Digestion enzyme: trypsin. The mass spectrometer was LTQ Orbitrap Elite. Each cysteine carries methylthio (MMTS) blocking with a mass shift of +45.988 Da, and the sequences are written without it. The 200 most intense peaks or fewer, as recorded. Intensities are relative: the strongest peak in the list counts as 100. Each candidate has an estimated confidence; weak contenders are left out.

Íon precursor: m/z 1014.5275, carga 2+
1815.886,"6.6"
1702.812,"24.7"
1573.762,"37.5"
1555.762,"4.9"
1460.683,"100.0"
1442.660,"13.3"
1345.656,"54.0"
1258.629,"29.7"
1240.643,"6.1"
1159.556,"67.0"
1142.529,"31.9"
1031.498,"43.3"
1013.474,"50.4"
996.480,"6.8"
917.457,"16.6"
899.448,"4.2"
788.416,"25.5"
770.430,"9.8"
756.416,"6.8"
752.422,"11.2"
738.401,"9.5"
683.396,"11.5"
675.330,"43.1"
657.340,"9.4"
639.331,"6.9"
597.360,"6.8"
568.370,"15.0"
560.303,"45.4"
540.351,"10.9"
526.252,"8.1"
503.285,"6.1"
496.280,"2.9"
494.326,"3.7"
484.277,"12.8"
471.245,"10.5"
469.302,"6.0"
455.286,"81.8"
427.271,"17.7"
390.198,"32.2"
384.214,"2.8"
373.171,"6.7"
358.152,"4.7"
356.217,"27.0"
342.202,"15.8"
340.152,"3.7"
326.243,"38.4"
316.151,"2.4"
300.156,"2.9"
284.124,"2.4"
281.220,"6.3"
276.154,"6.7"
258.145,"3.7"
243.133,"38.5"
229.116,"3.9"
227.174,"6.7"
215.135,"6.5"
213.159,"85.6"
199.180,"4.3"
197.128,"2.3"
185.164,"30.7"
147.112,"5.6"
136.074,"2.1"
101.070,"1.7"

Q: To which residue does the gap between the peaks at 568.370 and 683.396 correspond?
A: Measured gap 115.026 versus residue mass 115.027: a match to aspartate (D).

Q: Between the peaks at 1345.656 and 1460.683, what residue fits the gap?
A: They sit 115.027 apart, and that matches aspartate (D) (residue mass 115.027).

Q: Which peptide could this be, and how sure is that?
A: VLIEIDSVQNEIDGLNEK [99%]

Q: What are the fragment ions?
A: 147.112: y1, 276.154: y2, 390.198: y3, 503.285: y4, 560.303: y5, 675.330: y6, 788.416: y7, 917.457: y8, 1031.498: y9, 1159.556: y10, 1258.629: y11, 1345.656: y12, 1460.683: y13, 1573.762: y14, 1702.812: y15, 1815.886: y16, 213.159: b2, 326.243: b3, 455.286: b4, 568.370: b5, 683.396: b6, 770.430: b7, 1240.643: b11, 258.145: y2-H2O, 373.171: y3-NH3, 899.448: y8-H2O, 1142.529: y10-NH3, 1442.660: y13-H2O, 1555.762: y14-H2O, 752.422: b7-H2O, 185.164: a2, 199.180: int(LI-CO), 227.174: int(LI), 229.116: int(ID), 243.133: int(IE), 316.151: int(IDS), 356.217: int(LIE), 469.302: int(LIEI), 471.245: int(IEID), 101.070: immonium Q

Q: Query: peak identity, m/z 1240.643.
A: m/z 1240.643 is labelled b11, which refers to the first 11 residues (VLIEIDSVQNE), charge 1+.

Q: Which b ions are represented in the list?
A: b2, b3, b4, b5, b6, b7 and b11.

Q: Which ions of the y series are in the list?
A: y1, y2, y3, y4, y5, y6, y7, y8, y9, y10, y11, y12, y13, y14, y15 and y16.